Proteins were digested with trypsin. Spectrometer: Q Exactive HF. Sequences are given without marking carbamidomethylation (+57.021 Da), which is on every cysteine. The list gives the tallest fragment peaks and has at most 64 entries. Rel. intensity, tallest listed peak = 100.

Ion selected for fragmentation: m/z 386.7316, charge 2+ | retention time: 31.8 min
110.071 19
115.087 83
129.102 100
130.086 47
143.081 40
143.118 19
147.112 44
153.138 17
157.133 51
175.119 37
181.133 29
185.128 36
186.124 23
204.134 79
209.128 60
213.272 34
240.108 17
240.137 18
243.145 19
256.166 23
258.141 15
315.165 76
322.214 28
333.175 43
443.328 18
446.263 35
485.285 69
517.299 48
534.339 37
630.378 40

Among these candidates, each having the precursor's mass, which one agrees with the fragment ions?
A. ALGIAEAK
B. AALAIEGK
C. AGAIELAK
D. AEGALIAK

B

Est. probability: 99%
Peak identities:
115.087  a2
129.102  y1-H2O
130.086  y1-NH3
143.081  b2
147.112  y1
157.133  int(AL-CO)
185.128  int(AL)
186.124  y2-H2O
204.134  y2
256.166  b3
315.165  y3-H2O
333.175  y3
446.263  y4
517.299  y5
630.378  y6